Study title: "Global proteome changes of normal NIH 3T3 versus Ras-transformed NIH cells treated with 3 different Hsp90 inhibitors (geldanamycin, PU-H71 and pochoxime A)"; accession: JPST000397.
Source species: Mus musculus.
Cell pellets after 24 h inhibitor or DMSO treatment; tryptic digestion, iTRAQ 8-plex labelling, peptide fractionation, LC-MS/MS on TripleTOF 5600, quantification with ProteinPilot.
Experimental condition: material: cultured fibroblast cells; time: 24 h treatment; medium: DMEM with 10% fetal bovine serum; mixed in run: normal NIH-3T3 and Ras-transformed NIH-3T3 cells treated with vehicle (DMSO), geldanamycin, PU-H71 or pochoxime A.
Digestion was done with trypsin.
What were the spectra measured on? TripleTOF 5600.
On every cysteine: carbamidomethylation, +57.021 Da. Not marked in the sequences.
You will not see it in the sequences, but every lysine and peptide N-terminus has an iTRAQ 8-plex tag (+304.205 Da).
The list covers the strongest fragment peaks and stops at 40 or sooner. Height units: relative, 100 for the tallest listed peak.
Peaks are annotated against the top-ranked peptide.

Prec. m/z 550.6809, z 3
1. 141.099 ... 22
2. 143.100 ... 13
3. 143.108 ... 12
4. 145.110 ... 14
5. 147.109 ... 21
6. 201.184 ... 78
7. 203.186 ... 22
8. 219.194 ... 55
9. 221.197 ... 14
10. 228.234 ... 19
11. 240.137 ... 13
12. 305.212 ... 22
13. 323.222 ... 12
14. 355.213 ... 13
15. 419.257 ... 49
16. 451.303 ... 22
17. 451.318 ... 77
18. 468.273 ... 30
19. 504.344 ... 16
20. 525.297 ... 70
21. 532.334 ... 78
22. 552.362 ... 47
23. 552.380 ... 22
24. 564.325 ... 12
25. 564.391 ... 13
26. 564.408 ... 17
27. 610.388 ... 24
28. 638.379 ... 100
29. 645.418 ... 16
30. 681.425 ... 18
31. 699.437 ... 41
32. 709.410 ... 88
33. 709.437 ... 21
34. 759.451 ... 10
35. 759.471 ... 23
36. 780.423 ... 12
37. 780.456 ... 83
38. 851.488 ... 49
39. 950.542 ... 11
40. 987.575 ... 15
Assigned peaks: 305.212 = whole tag; 419.257 = b1; 451.318 = y1; 504.344 = a2; 532.334 = b2; 564.408 = y2; 645.418 = b3; 759.471 = b4; 987.575 = b6
Sequence: NLLNLDVIK (confidence 99%)
Monoisotopic mass: 1649.0337 Da | Share of listed intensity explained: 24% | Cleavages seen: 7 of 8 | Source protein: WD repeat domain 36 (Wdr36, Q3TAQ9) | Residues: 712-720